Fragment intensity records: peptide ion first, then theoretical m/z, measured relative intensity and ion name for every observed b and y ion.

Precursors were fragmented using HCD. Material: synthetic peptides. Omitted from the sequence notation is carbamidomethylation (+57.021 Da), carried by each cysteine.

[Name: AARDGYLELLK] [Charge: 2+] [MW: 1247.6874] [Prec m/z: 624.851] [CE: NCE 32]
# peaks
Masse 143.081 Int. 2 <b2>
Masse 147.113 Int. 42 <y1>
Masse 260.197 Int. 31 <y2>
Masse 299.183 Int. 3 <b3>
Masse 373.281 Int. 12 <y3>
Masse 374.193 Int. 4 <b7++>
Masse 414.210 Int. 4 <b4>
Masse 438.714 Int. 15 <b8++>
Masse 495.256 Int. 4 <b9++>
Masse 502.324 Int. 4 <y4>
Masse 634.294 Int. 11 <b6>
Masse 747.378 Int. 19 <b7>
Masse 835.492 Int. 2 <y7>
Masse 876.421 Int. 100 <b8>
Masse 950.519 Int. 4 <y8>
Masse 989.505 Int. 61 <b9>
Masse 1102.589 Int. 28 <b10>
$$$$

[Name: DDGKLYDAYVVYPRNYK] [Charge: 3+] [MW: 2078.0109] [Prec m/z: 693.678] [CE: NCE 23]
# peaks
Masse 420.722 Int. 2 <y6++>
Masse 470.256 Int. 2 <y7++>
Masse 519.790 Int. 2 <y8++>
Masse 529.262 Int. 1 <b5>
Masse 570.764 Int. 2 <b10++>
Masse 620.298 Int. 1 <b11++>
Masse 636.840 Int. 3 <y10++>
Masse 677.373 Int. 6 <y5>
Masse 694.354 Int. 100 <y11++>
Masse 775.886 Int. 5 <y12++>
Masse 807.352 Int. 1 <b7>
Masse 832.428 Int. 8 <y13++>
Masse 840.436 Int. 4 <y6>
Masse 878.389 Int. 3 <b8>
Masse 939.505 Int. 4 <y7>
Masse 1041.452 Int. 4 <b9>
Masse 1140.521 Int. 2 <b10>
Masse 1239.589 Int. 1 <b11>
$$$$

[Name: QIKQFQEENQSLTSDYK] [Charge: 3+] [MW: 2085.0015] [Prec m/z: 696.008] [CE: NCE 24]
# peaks
Masse 147.113 Int. 14 <y1>
Masse 242.150 Int. 11 <b2>
Masse 310.176 Int. 48 <y2>
Masse 323.190 Int. 6 <b5++>
Masse 387.219 Int. 5 <b6++>
Masse 425.203 Int. 12 <y3>
Masse 451.740 Int. 6 <b7++>
Masse 471.232 Int. 6 <y8++>
Masse 498.303 Int. 5 <b4>
Masse 512.235 Int. 27 <y4>
Masse 516.261 Int. 14 <b8++>
Masse 528.254 Int. 9 <y9++>
Masse 573.283 Int. 14 <b9++>
Masse 613.283 Int. 70 <y5>
Masse 637.312 Int. 20 <b10++>
Masse 645.372 Int. 11 <b5>
Masse 680.828 Int. 11 <b11++>
Masse 726.367 Int. 50 <y6>
Masse 773.430 Int. 5 <b6>
Masse 813.399 Int. 100 <y7>
Masse 888.924 Int. 6 <b15++>
Masse 902.473 Int. 8 <b7>
Masse 922.937 Int. 32 <y15++>
Masse 941.457 Int. 29 <y8>
Masse 1031.516 Int. 8 <b8>
Masse 1055.500 Int. 41 <y9>
Masse 1184.543 Int. 14 <y10>
Masse 1313.586 Int. 14 <y11>
$$$$

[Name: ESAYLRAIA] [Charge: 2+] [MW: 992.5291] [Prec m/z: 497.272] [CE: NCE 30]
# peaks
Masse 203.139 Int. 12 <y2>
Masse 217.082 Int. 15 <b2>
Masse 288.119 Int. 9 <b3>
Masse 353.716 Int. 12 <y6++>
Masse 430.277 Int. 60 <y4>
Masse 543.361 Int. 100 <y5>
Masse 706.425 Int. 71 <y6>
Masse 777.462 Int. 77 <y7>
Masse 791.405 Int. 21 <b7>
Masse 864.494 Int. 16 <y8>
Masse 904.489 Int. 5 <b8>
$$$$

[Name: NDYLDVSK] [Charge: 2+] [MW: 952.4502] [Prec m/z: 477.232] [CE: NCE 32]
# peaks
Masse 147.113 Int. 26 <y1>
Masse 230.077 Int. 52 <b2>
Masse 234.145 Int. 74 <y2>
Masse 333.213 Int. 46 <y3>
Masse 362.697 Int. 2 <y6++>
Masse 393.140 Int. 17 <b3>
Masse 448.240 Int. 90 <y4>
Masse 561.324 Int. 100 <y5>
Masse 724.388 Int. 59 <y6>
Masse 839.415 Int. 22 <y7>
$$$$

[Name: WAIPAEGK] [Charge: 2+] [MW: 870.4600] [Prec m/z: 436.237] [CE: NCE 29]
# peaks
Masse 147.113 Int. 4 <y1>
Masse 204.134 Int. 14 <y2>
Masse 251.137 Int. 4 <y5++>
Masse 258.124 Int. 54 <b2>
Masse 307.679 Int. 2 <y6++>
Masse 333.177 Int. 8 <y3>
Masse 371.208 Int. 4 <b3>
Masse 404.214 Int. 6 <y4>
Masse 501.267 Int. 100 <y5>
Masse 614.351 Int. 33 <y6>
Masse 685.388 Int. 33 <y7>
$$$$